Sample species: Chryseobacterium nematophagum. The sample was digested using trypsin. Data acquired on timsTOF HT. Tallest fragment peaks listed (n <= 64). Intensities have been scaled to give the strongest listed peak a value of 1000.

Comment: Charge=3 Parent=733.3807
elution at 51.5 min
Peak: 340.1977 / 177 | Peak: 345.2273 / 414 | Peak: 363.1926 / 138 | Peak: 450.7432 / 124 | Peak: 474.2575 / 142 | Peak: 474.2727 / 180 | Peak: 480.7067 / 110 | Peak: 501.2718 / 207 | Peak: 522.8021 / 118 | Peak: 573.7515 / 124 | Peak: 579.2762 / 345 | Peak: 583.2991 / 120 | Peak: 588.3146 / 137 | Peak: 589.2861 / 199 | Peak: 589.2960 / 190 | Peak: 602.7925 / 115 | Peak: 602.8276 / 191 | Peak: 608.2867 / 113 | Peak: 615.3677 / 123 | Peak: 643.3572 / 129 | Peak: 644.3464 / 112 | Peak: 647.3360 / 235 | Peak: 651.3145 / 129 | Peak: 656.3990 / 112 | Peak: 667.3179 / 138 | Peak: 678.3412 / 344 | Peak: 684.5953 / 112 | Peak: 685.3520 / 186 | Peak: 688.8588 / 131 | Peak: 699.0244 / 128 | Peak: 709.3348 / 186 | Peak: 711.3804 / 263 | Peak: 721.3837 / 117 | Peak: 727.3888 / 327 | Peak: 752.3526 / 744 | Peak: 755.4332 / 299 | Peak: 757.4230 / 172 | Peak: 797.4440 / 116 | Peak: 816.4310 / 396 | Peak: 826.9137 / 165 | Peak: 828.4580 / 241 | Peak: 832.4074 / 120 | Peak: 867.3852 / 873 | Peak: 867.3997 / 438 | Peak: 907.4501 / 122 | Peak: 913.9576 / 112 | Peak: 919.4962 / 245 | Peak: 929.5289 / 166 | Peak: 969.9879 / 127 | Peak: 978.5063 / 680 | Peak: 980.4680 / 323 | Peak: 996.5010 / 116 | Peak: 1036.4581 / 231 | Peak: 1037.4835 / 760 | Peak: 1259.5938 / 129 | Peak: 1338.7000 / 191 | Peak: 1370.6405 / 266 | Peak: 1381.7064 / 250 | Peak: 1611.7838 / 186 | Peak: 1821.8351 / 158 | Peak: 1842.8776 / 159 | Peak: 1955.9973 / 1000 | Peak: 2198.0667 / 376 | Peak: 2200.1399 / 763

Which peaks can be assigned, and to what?
y3 = 345.23, y4 = 474.27, y5 = 589.30, y6 = 752.35, y7 = 867.39, y8 = 980.47, y9 = 1037.48, y12 = 1370.64, y17 = 1956.00, y17 2+ = 978.51, b7 = 828.46, y17-NH3 2+ = 969.99, b6-H2O = 711.38, internal PNK = 340.20

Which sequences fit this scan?
EIPNKFVLGYGLDYDELGR
Confidence: almost certain

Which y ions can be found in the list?
y3, y4, y5, y6, y7, y8, y9, y12 and y17.